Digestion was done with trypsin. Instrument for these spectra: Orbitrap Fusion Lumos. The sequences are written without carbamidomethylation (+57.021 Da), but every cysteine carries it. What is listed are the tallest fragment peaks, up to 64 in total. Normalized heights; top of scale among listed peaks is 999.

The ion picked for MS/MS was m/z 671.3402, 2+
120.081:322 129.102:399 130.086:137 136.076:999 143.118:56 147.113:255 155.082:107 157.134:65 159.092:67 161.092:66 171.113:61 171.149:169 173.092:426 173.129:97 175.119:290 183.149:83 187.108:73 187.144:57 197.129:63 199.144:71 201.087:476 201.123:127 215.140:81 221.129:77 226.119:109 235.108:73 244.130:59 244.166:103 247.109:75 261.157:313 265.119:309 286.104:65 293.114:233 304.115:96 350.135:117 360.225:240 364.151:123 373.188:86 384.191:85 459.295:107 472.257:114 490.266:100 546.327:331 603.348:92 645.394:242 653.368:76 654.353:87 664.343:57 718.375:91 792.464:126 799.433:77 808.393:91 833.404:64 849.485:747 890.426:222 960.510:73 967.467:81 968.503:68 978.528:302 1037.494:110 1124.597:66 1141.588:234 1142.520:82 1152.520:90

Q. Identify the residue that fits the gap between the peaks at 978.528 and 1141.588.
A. Measured gap 163.060 versus residue mass 163.063: a match to tyrosine (Y).

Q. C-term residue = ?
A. Lysine, symbol K.

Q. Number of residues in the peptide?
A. 12 residues.

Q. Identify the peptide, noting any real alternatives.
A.
1. AEYEGFVSVVNK, probability 0.99

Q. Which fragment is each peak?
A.
147.113	y1
261.157	y2
360.225	y3
459.295	y4
546.327	y5
645.394	y6
792.464	y7
849.485	y8
978.528	y9
1141.588	y10
201.087	b2
364.151	b3
129.102	y1-H2O
130.086	y1-NH3
244.130	y2-NH3
960.510	y9-H2O
173.092	a2
171.149	internal VV-CO
187.108	internal VS
199.144	internal VV
265.119	internal EY-CO
293.114	internal EY
350.135	internal YEG
120.081	imm F
136.076	imm Y

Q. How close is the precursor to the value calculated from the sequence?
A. From the calculated m/z, 671.3379, an error of +3.4 ppm follows.